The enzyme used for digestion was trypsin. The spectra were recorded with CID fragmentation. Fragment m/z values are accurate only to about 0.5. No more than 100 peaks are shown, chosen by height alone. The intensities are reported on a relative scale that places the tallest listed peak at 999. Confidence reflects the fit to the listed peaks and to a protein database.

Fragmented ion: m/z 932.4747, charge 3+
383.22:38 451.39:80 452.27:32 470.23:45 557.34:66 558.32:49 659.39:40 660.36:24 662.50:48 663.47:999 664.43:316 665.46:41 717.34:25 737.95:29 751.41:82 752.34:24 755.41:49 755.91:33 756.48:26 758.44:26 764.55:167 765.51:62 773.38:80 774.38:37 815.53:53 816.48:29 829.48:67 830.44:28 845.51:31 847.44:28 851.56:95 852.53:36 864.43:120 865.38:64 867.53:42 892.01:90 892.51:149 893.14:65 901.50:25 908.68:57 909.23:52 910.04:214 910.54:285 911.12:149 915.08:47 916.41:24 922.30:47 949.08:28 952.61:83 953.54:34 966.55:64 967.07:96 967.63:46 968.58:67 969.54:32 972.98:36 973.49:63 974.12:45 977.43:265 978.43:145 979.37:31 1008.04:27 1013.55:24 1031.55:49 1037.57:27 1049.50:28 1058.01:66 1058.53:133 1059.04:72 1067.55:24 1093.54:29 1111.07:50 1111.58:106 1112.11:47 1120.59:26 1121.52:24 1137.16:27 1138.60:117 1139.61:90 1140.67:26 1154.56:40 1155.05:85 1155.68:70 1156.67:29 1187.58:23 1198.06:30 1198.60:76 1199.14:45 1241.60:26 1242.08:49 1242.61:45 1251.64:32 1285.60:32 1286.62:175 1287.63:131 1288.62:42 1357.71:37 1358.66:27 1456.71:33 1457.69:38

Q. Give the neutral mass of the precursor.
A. Subtract 1.00728 from the m/z and multiply the result by 3: 2794.402 Da.

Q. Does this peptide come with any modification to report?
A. Yes. On the peptide: acetylation on the N-terminus, carbamidomethylation on C7, carbamidomethylation on C15 and a TMTpro tag on K23.

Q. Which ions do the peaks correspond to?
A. 451.39 y1, 452.27 y1 iso1, 557.34 b6-18, 663.47 y3, 664.43 y3 iso1, 717.34 b7-18, 764.55 y4, 765.51 y4 iso1, 851.56 y5, 864.43 b8, 865.38 b8 iso1, 910.04 y14(2+), 952.61 y6, 953.54 y6 iso1, 977.43 b9, 978.43 b9 iso1, 1111.58 y17(2+), 1155.05 y18(2+), 1187.58 b11, 1286.62 b12, 1287.63 b12 iso1, 1357.71 b13, 1358.66 b13 iso1, 1456.71 b14

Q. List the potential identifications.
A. (+42.01)-AISSSSC(+57.02)ELPLVAVC(+57.02)QVTSTPDK(+304.21)
Confidence: 0.99
Other possibilities: none

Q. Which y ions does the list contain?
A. y1, y3, y4, y5, y6, y14, y17 and y18.

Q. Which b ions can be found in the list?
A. b8, b9, b11, b12, b13 and b14.

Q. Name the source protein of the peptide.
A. Deaminated glutathione amidase (NIT1, Q86X76), residues 38 to 60.